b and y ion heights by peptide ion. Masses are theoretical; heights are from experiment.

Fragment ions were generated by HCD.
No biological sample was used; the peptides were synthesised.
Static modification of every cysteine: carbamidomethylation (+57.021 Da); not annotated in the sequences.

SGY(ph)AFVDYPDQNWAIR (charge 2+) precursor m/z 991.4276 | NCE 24
(175.12,70) y(1)+
(288.20,40) y(2)+
(359.24,70) y(3)+
(388.09,190) b(3)+
(459.13,250) b(4)+
(545.32,40) y(4)+
(606.20,310) b(5)+
(659.36,50) y(5)+
(705.26,300) b(6)+
(787.42,70) y(6)+
(820.29,230) b(7)+
(902.45,30) y(7)+
(983.35,300) b(8)+
(999.50,1000) y(8)+
(1162.56,350) y(9)+
(1277.59,620) y(10)+
(1323.49,20) b(11)+
(1376.66,250) y(11)+
(1437.54,10) b(12)+
(1523.73,100) y(12)+
(1594.76,40) y(13)+

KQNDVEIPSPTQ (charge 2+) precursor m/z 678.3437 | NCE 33
(147.08,560) y(1)+
(248.12,220) y(2)+
(257.16,30) b(2)+
(345.18,1000) y(3)+
(371.20,20) b(3)+
(432.21,130) y(4)+
(486.23,80) b(4)+
(529.26,550) y(5)+
(585.30,90) b(5)+
(642.35,80) y(6)+
(714.34,190) b(6)+
(827.43,420) b(7)+
(924.48,20) b(8)+
(1011.51,160) b(9)+
(1209.61,30) b(11)+

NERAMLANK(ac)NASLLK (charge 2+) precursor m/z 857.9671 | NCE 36
(147.11,1000) y(1)+
(260.20,670) y(2)+
(373.28,140) y(3)+
(400.19,140) b(3)+
(460.31,180) y(4)+
(535.77,790) b(9)++
(602.27,210) b(5)+
(628.31,690) b(11)++
(715.36,630) b(6)+
(786.39,600) b(7)+
(900.44,570) b(8)+
(1070.54,560) b(9)+
(1184.58,370) b(10)+
(1342.65,350) b(12)+
(1455.74,190) b(13)+

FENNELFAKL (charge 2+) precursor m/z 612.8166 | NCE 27
(132.10,40) y(1)+
(260.20,390) y(2)+
(277.12,540) b(2)+
(331.23,270) y(3)+
(391.16,80) b(3)+
(474.76,20) y(8)++
(478.30,370) y(4)+
(505.20,50) b(4)+
(539.28,30) y(9)++
(547.27,20) b(9)++
(591.39,240) y(5)+
(634.25,120) b(5)+
(720.43,130) y(6)+
(747.33,80) b(6)+
(834.47,200) y(7)+
(894.40,40) b(7)+
(948.51,1000) y(8)+
(965.44,70) b(8)+
(1077.56,270) y(9)+

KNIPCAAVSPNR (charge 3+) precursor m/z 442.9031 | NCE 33
(175.12,190) y(1)+
(193.61,120) y(3)++
(227.14,20) b(4)++
(237.13,60) y(4)++
(243.15,20) b(2)+
(286.66,10) y(5)++
(289.16,50) y(2)+
(307.16,80) b(5)++
(322.18,10) y(6)++
(342.68,50) b(6)++
(356.23,240) b(3)+
(378.20,20) b(7)++
(386.21,500) y(3)+
(453.28,90) b(4)+
(471.25,10) b(9)++
(473.25,1000) y(4)+
(486.24,20) y(9)++
(572.32,760) y(5)+
(613.31,200) b(5)+
(643.35,330) y(6)+
(684.35,340) b(6)+
(714.39,200) y(7)+
(755.39,260) b(7)+
(854.46,20) b(8)+
(874.42,20) y(8)+

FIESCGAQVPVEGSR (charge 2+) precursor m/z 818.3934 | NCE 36
(175.12,140) y(1)+
(261.16,180) b(2)+
(319.17,180) y(3)+
(390.20,60) b(3)+
(448.22,40) y(4)+
(644.34,1000) y(6)+
(743.40,220) y(7)+
(871.46,230) y(8)+
(942.50,160) y(9)+
(999.52,420) y(10)+
(1159.55,280) y(11)+
(1246.58,340) y(12)+
(1375.63,310) y(13)+

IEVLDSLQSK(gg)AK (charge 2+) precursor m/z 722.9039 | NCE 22
(147.11,230) y(1)+
(218.15,130) y(2)+
(243.13,800) b(2)+
(342.20,740) b(3)+
(455.29,230) b(4)+
(460.29,90) y(3)+
(547.32,370) y(4)+
(552.31,150) y(9)++
(570.31,220) b(5)+
(601.84,920) y(10)++
(657.35,200) b(6)+
(666.36,420) y(11)++
(675.38,340) y(5)+
(770.43,80) b(7)+
(788.46,170) y(6)+
(875.49,530) y(7)+
(898.49,170) b(8)+
(985.52,60) b(9)+
(990.52,1000) y(8)+
(1103.61,880) y(9)+
(1202.67,520) y(10)+
(1227.66,80) b(10)+
(1298.70,90) b(11)+

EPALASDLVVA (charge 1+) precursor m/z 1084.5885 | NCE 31
(298.14,268) b(3)+
(411.22,415) b(4)+
(482.26,488) b(5)+
(684.32,585) b(7)+
(797.40,1000) b(8)+
(896.47,732) b(9)+

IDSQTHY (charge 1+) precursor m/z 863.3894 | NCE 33
(229.12,90) b(2)+
(316.15,40) b(3)+
(319.14,1000) y(2)+
(420.19,380) y(3)+
(444.21,40) b(4)+
(545.26,100) b(5)+
(548.25,30) y(4)+
(635.28,320) y(5)+
(682.32,220) b(6)+
(750.31,80) y(6)+

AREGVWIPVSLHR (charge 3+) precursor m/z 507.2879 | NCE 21
(175.12,10) y(1)+
(312.18,10) y(2)+
(350.18,150) b(6)++
(354.71,1000) y(6)++
(406.72,160) b(7)++
(411.25,40) y(7)++
(425.26,10) y(3)+
(455.25,50) b(8)++
(504.78,10) b(9)++
(512.29,140) y(4)+
(513.28,60) b(5)+
(611.36,60) y(5)+
(699.36,540) b(6)+
(708.42,890) y(6)+
(812.44,450) b(7)+

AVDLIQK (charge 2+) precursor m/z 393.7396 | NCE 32
(147.11,530) y(1)+
(171.11,610) b(2)+
(275.17,440) y(2)+
(286.14,30) b(3)+
(388.26,500) y(3)+
(399.22,270) b(4)+
(512.31,140) b(5)+
(616.37,1000) y(5)+
(640.37,20) b(6)+

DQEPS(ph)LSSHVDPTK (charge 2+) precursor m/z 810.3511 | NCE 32
(147.11,140) y(1)+
(244.09,1000) b(2)+
(248.16,130) y(2)+
(345.21,940) y(3)+
(373.14,320) b(3)+
(460.24,240) y(4)+
(559.31,60) y(5)+
(624.29,220) y(11)++
(696.37,150) y(6)+
(783.40,210) y(7)+
(870.43,380) y(8)+
(983.52,100) y(9)+
(1247.57,130) y(11)+
(1275.49,80) b(11)+